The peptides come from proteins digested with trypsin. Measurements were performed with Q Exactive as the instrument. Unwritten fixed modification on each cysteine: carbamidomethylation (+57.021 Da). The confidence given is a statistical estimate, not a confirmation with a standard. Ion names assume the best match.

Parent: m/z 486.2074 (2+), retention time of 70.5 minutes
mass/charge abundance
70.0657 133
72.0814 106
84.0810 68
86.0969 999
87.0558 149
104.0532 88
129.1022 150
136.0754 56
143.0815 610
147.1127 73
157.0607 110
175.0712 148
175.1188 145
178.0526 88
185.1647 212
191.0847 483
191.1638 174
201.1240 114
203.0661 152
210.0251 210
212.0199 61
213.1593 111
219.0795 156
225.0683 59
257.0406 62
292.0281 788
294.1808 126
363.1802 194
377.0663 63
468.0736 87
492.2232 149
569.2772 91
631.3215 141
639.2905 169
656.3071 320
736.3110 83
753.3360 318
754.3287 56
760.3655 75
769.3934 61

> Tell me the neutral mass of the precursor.
970.400 Da, found by subtracting 1.00728 from the m/z and multiplying the difference by 2.

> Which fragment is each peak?
| m/z | ion |
|---|---|
| 175.1188 | y1 |
| 363.1802 | y3 |
| 492.2232 | y4 |
| 639.2905 | y5 |
| 753.3360 | y6 |
| 219.0795 | b2 |
| 736.3110 | y6-NH3 |
| 191.0847 | a2 |
| 87.0558 | Imm-N |
| 104.0532 | Imm-M |

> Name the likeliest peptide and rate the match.
SMNFEGMR [99%]

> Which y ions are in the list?
y1, y3, y4, y5 and y6.

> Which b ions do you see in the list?
b2.

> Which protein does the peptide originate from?
Acyl-[acyl-carrier-protein]--UDP-N-acetylglucosamine O-acyltransferase (lpxA, Q9X6P4), residues 192 to 199.